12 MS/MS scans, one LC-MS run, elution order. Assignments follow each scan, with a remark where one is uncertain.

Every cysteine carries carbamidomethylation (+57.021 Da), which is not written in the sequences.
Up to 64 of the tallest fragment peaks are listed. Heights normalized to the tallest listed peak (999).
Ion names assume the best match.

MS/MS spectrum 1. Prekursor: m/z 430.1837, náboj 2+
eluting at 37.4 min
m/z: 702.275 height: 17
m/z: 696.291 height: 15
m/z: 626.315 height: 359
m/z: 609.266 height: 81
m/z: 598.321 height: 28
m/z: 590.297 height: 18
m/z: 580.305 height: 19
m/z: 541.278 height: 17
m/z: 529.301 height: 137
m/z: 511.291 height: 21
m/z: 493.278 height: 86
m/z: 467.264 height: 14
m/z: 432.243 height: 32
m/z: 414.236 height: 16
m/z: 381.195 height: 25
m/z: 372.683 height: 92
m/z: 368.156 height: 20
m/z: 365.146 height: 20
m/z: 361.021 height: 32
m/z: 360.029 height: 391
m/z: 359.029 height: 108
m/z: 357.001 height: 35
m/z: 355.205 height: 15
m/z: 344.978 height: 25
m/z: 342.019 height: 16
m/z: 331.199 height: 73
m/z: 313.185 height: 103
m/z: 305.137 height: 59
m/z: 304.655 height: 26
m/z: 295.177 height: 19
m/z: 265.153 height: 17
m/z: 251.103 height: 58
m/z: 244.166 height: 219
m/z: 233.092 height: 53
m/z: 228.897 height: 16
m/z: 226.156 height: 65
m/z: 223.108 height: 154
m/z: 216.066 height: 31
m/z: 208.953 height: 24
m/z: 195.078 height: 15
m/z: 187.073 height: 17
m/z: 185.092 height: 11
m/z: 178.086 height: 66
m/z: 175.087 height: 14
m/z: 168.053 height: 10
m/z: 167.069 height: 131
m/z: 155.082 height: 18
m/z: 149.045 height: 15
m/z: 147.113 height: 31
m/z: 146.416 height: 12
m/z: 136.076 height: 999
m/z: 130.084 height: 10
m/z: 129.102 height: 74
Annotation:
147.11 y1
244.17 y2
331.20 y3
432.24 y4
529.30 y5
265.15 y5 2+
696.29 y6
129.10 y1-H2O
130.08 y1-NH3
226.16 y2-H2O
313.19 y3-H2O
414.24 y4-H2O
511.29 y5-H2O
598.32 y6-H3PO4
233.09 b2-H3PO4
381.20 p-H3PO4 2+
185.09 int. SP
136.08 imm(Y)
Proposed peptides:
#1 YS[Phospho]PTSPK, 95%
Chemical formula: C35H55N8O15P
Error: +0.5 ppm
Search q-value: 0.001
Protein's organism: Homo sapiens
Order taken from the database: none

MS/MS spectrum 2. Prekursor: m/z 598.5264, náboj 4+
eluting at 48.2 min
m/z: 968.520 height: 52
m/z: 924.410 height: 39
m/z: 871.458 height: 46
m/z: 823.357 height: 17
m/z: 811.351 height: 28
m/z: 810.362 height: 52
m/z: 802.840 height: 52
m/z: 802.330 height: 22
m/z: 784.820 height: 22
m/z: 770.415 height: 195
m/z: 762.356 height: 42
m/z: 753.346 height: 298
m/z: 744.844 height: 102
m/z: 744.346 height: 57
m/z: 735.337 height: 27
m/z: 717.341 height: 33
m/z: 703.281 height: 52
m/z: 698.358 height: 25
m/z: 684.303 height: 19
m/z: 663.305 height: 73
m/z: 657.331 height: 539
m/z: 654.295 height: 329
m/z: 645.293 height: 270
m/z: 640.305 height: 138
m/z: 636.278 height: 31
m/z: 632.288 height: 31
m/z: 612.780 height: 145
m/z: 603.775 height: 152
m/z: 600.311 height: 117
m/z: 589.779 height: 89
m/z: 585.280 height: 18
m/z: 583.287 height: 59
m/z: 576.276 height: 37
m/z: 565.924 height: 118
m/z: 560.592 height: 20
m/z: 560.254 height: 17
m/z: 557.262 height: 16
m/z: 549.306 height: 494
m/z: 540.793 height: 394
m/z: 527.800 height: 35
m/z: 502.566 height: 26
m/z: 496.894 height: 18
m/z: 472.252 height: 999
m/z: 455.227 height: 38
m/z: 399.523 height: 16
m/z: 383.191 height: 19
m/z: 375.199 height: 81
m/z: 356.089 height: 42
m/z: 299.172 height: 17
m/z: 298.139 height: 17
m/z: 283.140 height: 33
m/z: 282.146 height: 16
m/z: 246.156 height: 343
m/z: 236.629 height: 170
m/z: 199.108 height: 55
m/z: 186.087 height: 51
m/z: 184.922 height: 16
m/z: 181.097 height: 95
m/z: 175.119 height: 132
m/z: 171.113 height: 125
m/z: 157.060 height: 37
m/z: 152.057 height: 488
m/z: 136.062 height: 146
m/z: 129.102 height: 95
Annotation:
175.12 y1
246.16 y2
375.20 y3
472.25 y4
236.63 y4 2+
600.31 y5
657.33 y6
770.42 y7
871.46 y8
968.52 y9
811.35 b15 2+
455.23 y4-NH3
583.29 y5-NH3
640.31 y6-NH3
157.06 b2-H3PO4
612.78 b12-H3PO4 2+
663.31 b13-H3PO4 2+
703.28 b13-H2O 2+
762.36 b15-H3PO4 2+
802.33 b15-H2O 2+
171.11 int. LG
181.10 int. TP-H2O
186.09 int. GQ
199.11 int. TP
283.14 int. PGQ
298.14 int. PEA
299.17 int. LGQ
Proposed peptides:
#1 SS[Phospho]PVNNHHSPGQTPTLGQPEAR, 40%
#2 SSPVNNHHS[Phospho]PGQTPTLGQPEAR, 40%
#3 S[Phospho]SPVNNHHSPGQTPTLGQPEAR, 10%

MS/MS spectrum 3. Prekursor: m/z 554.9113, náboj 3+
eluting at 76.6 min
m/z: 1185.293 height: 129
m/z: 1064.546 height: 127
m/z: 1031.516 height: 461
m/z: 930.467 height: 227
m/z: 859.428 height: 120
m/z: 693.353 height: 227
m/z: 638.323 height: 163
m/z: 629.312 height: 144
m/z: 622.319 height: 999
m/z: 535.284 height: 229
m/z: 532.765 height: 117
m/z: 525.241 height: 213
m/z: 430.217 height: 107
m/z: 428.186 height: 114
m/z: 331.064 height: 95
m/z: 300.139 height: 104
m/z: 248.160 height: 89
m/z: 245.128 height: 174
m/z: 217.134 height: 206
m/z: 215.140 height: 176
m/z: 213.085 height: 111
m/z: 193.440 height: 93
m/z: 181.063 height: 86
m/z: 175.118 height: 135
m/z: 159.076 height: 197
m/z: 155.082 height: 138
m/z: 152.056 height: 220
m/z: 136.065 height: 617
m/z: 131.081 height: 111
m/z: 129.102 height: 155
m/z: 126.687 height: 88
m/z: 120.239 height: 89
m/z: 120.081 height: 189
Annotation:
175.12 y1
535.28 y5
622.32 y6
693.35 y7
159.08 b2
859.43 y9-H3PO4
430.22 y9-H3PO4 2+
930.47 y10-H3PO4
1031.52 y11-H3PO4
638.32 y13-H3PO4 2+
131.08 a2
217.13 int. PF-CO
245.13 int. PF
300.14 int. AMP
120.08 imm(F)
Proposed peptides:
#1 SAMPFTAS[Phospho]PASSTTAR, 99%
Chemical formula: C66H108N19O27PS
Error: +0.0 ppm
Protein's organism: Homo sapiens
Order taken from the database: S1-A2, M3-P9, S12-A15

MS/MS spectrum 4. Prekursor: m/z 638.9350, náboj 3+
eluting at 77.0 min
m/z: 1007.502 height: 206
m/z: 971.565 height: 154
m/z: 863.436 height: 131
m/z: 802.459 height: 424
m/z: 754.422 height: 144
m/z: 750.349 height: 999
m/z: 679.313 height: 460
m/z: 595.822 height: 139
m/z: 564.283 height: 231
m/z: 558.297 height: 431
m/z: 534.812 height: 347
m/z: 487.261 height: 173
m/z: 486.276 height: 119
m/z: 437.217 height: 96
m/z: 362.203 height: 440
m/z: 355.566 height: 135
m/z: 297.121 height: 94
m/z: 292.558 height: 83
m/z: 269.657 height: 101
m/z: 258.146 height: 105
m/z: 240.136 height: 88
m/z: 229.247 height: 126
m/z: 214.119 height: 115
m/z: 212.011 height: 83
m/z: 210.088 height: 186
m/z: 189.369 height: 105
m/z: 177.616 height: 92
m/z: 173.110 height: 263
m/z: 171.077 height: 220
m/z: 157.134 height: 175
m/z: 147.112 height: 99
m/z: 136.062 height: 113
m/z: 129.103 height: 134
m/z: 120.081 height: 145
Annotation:
147.11 y1
362.20 y3
564.28 y5
679.31 y6
750.35 y7
863.44 y8
1007.50 y10
129.10 y1-H2O
258.15 y2-NH3
297.12 b3-H2O
Proposed peptides:
#1 EANNGSS[Phospho]PAGSLADAMSQK, 70%
#2 EANNGS[Phospho]SPAGSLADAMSQK, 20%
Protein's organism: Homo sapiens

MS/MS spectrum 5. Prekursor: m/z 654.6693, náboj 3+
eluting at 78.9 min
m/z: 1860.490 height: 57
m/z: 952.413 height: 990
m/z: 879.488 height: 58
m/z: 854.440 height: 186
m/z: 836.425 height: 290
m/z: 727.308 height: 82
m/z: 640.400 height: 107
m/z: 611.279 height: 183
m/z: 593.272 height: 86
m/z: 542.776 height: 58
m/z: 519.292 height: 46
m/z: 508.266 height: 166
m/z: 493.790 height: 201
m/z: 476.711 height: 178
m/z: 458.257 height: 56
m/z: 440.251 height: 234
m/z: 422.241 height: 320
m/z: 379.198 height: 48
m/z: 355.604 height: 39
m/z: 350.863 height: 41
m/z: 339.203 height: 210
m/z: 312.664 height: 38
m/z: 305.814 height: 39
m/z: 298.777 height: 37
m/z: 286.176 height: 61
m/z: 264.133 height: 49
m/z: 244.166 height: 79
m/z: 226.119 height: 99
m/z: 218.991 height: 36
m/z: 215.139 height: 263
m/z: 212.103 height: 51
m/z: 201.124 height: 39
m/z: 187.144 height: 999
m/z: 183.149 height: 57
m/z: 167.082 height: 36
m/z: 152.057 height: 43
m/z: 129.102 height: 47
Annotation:
244.17 y2
727.31 y6
952.41 y8
476.71 y8 2+
215.14 b2
286.18 b3
458.26 b5
129.10 y1-H2O
379.20 y7-H3PO4 2+
854.44 y8-H3PO4
339.20 b4-H2O
440.25 b5-H2O
879.49 b9-H2O
187.14 a2
226.12 int. PQ
Proposed peptides:
#1 TIAATPIQTLPQSQST[Phospho]PK, 50%
#2 TIAATPIQTLPQSQS[Phospho]TPK, 25%
#3 TIAATPIQTLPQS[Phospho]QSTPK, 15%
Protein's organism: Homo sapiens

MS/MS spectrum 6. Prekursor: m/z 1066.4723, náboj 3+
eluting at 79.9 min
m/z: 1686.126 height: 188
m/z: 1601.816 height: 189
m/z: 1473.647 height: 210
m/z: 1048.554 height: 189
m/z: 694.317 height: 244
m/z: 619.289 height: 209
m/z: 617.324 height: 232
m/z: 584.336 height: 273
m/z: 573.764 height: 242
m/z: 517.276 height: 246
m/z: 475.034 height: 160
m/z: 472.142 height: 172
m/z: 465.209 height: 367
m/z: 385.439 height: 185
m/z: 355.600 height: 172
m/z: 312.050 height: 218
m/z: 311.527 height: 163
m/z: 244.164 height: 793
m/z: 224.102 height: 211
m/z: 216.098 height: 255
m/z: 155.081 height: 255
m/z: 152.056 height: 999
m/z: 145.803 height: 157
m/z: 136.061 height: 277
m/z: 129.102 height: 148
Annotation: -
Proposed peptides: no reliable match

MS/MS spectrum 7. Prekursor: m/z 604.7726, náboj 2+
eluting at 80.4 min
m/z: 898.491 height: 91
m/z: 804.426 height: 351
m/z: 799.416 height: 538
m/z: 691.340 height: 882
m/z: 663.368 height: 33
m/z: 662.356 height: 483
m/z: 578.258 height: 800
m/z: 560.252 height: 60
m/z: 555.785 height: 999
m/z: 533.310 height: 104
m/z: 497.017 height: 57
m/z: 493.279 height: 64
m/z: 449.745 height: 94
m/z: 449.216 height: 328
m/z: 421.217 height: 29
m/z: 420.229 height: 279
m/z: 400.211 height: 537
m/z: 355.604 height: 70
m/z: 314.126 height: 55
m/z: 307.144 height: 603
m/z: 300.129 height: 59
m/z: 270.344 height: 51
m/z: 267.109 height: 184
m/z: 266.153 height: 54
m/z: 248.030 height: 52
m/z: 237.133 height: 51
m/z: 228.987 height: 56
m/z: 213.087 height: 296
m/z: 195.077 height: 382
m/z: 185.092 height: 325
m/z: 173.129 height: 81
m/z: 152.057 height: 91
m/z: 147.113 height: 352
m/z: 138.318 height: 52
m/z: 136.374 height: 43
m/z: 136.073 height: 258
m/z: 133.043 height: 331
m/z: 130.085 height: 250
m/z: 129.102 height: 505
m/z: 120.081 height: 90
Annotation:
147.11 y1
307.14 y2
420.23 y3
533.31 y4
662.36 y5
799.42 y6
400.21 y6 2+
898.49 y7
449.75 y7 2+
129.10 y1-H2O
130.09 y1-NH3
213.09 b2-H3PO4
449.22 b4-H3PO4
578.26 b5-H3PO4
691.34 b6-H3PO4
804.43 b7-H3PO4
555.79 p-H3PO4 2+
237.13 int. VH
267.11 int. HE
493.28 int. HEIL
133.04 imm(C(cam))
Proposed peptides:
#1 [Acetyl]-S[Phospho]TVHEILCK, 90%
#2 [Acetyl]-ST[Phospho]VHEILCK, 10%
Chemical formula: C48H82N13O19PS
Error: -0.1 ppm
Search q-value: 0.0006
Order taken from the database: S1-T2

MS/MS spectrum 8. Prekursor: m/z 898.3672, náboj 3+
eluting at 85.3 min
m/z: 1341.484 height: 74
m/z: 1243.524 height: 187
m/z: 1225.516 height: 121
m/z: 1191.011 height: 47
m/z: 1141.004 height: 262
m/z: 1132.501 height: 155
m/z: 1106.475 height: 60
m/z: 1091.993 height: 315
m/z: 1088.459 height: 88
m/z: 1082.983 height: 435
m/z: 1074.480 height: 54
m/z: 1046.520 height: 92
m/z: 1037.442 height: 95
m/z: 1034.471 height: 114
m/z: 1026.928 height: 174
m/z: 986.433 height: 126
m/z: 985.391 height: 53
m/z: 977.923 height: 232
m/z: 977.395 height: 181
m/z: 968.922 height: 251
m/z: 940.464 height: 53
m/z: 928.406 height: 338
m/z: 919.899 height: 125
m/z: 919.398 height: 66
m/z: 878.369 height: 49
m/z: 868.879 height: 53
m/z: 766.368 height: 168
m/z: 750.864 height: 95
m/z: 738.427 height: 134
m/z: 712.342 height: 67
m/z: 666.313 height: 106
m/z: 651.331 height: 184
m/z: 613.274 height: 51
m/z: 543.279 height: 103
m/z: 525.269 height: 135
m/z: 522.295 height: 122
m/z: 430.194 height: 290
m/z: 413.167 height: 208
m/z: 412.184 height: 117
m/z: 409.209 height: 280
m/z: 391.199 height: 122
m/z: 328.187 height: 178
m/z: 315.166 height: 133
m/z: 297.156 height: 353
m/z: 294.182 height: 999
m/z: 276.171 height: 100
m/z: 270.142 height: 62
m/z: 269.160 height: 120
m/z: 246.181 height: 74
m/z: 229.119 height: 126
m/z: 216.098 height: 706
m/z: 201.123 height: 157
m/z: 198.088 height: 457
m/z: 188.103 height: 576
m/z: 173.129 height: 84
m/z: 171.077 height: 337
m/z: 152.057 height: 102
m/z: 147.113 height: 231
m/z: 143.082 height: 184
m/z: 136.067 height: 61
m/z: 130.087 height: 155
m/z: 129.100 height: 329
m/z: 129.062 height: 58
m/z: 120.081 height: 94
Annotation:
147.11 y1
294.18 y2
409.21 y3
522.30 y4
651.33 y5
766.37 y6
216.10 b2
315.17 b3
430.19 b4
543.28 b5
130.09 y1-NH3
276.17 y2-H2O
391.20 y3-H2O
1037.44 y9-H3PO4
977.40 y16-H3PO4 2+
1026.93 y17-H3PO4 2+
198.09 b2-H2O
297.16 b3-H2O
412.18 b4-H2O
413.17 b4-NH3
525.27 b5-H2O
188.10 a2
173.13 int. TV-CO
201.12 int. TV
229.12 int. DL
328.19 int. VDL
120.08 imm(F)
Proposed peptides:
#1 NTVDLVTTCHIHS[Phospho]S[Phospho]SDDEIDFK, 55%
#2 NTVDLVTTCHIHS[Phospho]SS[Phospho]DDEIDFK, 35%
Protein's organism: Homo sapiens

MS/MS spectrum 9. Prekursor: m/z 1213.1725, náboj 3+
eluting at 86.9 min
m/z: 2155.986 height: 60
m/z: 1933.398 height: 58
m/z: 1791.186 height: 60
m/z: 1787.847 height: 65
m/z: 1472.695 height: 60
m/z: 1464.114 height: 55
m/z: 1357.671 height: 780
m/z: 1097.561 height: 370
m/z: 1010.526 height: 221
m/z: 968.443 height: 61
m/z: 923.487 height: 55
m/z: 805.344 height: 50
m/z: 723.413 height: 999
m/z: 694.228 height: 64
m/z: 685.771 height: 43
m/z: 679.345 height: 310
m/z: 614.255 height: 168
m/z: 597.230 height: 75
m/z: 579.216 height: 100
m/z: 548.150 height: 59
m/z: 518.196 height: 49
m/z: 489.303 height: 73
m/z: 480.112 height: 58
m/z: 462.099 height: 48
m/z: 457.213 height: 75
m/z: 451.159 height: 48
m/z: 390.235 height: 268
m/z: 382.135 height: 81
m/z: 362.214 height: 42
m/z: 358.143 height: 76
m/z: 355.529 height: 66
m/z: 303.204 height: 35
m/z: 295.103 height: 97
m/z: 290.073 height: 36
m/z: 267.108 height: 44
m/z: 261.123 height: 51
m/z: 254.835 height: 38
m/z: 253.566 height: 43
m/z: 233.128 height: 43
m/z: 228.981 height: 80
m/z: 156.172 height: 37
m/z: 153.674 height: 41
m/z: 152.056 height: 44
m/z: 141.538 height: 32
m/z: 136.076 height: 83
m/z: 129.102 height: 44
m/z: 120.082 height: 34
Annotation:
303.20 y3
390.24 y4
489.30 y5
723.41 y7
362.21 y7 2+
923.49 y9
1010.53 y10
1097.56 y11
1357.67 y13
679.35 y13 2+
1472.70 y14
968.44 y19 2+
2155.99 y21
129.10 y1-H2O
480.11 b5-NH3
614.26 b7-H3PO4
694.23 b7-H2O
233.13 int. PY-CO
261.12 int. PY
358.14 int. PME
457.21 int. PMEV
120.08 imm(F)
136.08 imm(Y)
Proposed peptides:
#1 QGS[Phospho]GSSQPMEVQEGYGFGSGDDPYSSAEPHVSGVK, 50%
#2 QGSGS[Phospho]SQPMEVQEGYGFGSGDDPYSSAEPHVSGVK, 30%
#3 QGSGSS[Phospho]QPMEVQEGYGFGSGDDPYSSAEPHVSGVK, 5%
Protein's organism: Homo sapiens

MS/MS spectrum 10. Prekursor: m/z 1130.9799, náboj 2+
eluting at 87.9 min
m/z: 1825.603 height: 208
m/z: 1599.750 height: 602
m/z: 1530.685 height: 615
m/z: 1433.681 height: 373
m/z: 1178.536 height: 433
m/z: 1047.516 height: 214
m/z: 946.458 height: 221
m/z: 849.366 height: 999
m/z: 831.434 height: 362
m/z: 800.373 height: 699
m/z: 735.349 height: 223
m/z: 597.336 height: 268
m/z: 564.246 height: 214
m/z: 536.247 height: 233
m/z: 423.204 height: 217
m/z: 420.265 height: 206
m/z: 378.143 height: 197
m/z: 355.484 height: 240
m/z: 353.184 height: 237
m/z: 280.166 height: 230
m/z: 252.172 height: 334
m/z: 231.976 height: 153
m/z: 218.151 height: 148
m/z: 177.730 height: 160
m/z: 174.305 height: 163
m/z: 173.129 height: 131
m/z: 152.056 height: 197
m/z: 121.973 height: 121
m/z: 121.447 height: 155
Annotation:
218.15 y2
831.43 y9
946.46 y10
1047.52 y11
1178.54 y12
1433.68 y15
849.37 y17 2+
564.25 b5
1599.75 y17-H3PO4
800.37 y17-H3PO4 2+
353.18 b4-H3PO4
536.25 a5
378.14 int. S[Phospho]PL
Proposed peptides:
#1 VSS[Phospho]PLPS[Phospho]PSAMTDAANSQAAAK, 70%
#2 VS[Phospho]SPLPS[Phospho]PSAMTDAANSQAAAK, 20%
Protein's organism: Homo sapiens

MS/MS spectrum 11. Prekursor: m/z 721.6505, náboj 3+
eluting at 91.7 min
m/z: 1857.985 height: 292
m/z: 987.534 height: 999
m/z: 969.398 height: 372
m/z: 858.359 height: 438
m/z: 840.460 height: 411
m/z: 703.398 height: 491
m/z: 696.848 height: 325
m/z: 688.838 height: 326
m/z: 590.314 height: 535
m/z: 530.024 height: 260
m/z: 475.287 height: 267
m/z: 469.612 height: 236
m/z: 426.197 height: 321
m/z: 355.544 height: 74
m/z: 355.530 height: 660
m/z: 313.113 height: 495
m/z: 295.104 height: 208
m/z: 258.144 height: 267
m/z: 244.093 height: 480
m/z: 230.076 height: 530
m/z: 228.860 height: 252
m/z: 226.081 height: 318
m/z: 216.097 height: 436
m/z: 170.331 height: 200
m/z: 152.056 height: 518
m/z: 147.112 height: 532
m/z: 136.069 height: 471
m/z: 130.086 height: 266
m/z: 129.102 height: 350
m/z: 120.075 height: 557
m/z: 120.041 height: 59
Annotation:
147.11 y1
475.29 y4
590.31 y5
703.40 y6
840.46 y7
987.53 y8
696.85 y11 2+
244.09 b2
129.10 y1-H2O
130.09 y1-NH3
258.14 y2-NH3
226.08 b2-H2O
313.11 b3-H3PO4
216.10 a2
Proposed peptides:
#1 NES[Phospho]SSSVQNYFHLDSLQK, 45%
#2 NESSSS[Phospho]VQNYFHLDSLQK, 20%
#3 NESSS[Phospho]SVQNYFHLDSLQK, 15%
#4 NESS[Phospho]SSVQNYFHLDSLQK, 15%
Protein's organism: Homo sapiens

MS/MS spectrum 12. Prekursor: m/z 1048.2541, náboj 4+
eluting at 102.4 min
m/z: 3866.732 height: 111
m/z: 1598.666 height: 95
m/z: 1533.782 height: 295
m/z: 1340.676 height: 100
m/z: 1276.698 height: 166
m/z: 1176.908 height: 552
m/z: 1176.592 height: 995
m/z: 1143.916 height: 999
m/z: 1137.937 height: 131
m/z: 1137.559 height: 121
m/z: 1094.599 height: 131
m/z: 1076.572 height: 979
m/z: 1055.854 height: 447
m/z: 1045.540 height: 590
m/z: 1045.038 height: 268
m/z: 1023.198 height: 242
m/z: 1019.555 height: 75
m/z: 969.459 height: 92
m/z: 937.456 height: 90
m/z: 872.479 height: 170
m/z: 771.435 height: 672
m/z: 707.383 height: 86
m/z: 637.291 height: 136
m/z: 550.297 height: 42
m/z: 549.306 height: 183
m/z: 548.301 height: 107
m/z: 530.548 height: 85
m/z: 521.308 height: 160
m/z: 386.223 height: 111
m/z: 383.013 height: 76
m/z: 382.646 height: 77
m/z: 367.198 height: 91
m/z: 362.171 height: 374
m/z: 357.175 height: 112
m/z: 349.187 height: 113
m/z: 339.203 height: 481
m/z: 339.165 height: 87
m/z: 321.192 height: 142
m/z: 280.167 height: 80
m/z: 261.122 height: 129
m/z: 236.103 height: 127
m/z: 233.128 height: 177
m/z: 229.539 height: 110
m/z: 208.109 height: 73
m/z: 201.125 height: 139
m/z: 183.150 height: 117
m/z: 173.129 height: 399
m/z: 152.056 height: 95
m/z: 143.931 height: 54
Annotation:
771.44 y7
386.22 y7 2+
872.48 y8
1019.56 y9
1076.57 y10
1276.70 y12
707.38 y13 2+
1045.04 y20 2+
201.13 b2
280.17 y5-H2O 2+
1533.78 y30-H3PO4 2+
357.18 b4-H3PO4
173.13 a2
362.17 int. PYT
1045.54 y20 2+ isotope
Proposed peptides:
#1 TVSS[Phospho]PIPYTPS[Phospho]PSSSRPISPGLSYASHTVGFTPPTSLTR, 25%
#2 TVSS[Phospho]PIPYTPSPSSSRPIS[Phospho]PGLSYASHTVGFTPPTSLTR, 25%
#3 TVS[Phospho]SPIPYTPS[Phospho]PSSSRPISPGLSYASHTVGFTPPTSLTR, 5%
#4 TVSS[Phospho]PIPYTPSPS[Phospho]SSRPISPGLSYASHTVGFTPPTSLTR, 5%

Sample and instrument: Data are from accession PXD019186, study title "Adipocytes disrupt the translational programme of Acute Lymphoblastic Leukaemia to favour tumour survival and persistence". The sample was sourced from Homo sapiens. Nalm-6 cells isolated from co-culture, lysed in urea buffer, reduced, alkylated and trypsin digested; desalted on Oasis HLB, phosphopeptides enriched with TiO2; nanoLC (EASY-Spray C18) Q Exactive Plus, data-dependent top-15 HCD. Conditions of this sample: strain: Nalm-6; material: leukaemia cells isolated from co-culture; health: acute lymphoblastic leukaemia; medium: RPMI 1640 with 10% FBS; extract: phosphopeptides (TiO2 enrichment). Digestion enzyme: trypsin.